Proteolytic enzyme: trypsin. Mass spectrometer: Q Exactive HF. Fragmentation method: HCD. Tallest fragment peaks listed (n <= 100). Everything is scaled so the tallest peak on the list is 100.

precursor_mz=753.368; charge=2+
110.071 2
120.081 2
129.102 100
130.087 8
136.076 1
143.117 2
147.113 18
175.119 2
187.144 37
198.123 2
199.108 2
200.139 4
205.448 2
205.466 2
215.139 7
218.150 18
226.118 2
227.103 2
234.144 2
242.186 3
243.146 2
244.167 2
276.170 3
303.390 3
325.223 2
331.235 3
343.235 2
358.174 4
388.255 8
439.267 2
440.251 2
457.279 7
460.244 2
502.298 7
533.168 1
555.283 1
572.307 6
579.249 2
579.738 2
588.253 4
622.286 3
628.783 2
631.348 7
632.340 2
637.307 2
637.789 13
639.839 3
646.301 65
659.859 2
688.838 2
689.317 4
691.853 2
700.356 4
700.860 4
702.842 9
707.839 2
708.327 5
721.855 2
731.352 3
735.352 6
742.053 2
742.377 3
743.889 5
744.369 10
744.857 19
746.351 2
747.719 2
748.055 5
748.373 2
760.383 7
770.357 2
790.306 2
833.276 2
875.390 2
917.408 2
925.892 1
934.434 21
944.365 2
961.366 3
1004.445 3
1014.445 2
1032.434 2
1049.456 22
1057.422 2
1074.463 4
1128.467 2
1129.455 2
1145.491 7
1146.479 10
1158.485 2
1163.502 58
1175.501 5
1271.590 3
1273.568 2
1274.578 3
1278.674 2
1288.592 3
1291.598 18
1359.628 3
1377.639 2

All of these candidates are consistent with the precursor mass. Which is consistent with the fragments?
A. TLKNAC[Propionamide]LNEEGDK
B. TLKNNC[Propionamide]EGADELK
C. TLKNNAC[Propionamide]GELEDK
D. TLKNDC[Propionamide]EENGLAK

(D)

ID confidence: strong, 90%
Fragment matches:
y1: 147.113
y2: 218.150
y3: 331.235
y4: 388.255
y5: 502.298
y6: 631.348
y7: 760.383
y8: 934.434
y9: 1049.456
y10: 1163.502
y11: 1291.598
y11^2: 646.301
y12^2: 702.842
b2: 215.139
b3: 343.235
b4: 457.279
b5: 572.307
b6: 746.351
b7: 875.390
b8: 1004.445
b10: 1175.501
b10^2: 588.253
b11: 1288.592
b12: 1359.628
y1-H2O: 129.102
y1-NH3: 130.087
y2-H2O: 200.139
y7-H2O: 742.377
y8-NH3: 917.408
y9-NH3: 1032.434
y10-H2O: 1145.491
y10-NH3: 1146.479
y11-H2O: 1273.568
y11-NH3: 1274.578
y11-H2O^2: 637.307
y11-NH3^2: 637.789
b3-H2O: 325.223
b4-H2O: 439.267
b4-NH3: 440.251
b5-NH3: 555.283
b10-NH3: 1158.485
b10-H2O^2: 579.249
b10-NH3^2: 579.738
a2: 187.144
prec-H2O^2: 744.369
prec-NH3^2: 744.857
LK internal: 242.186
KN internal: 243.146
KND internal: 358.174
NDC[Propionamide]E internal: 533.168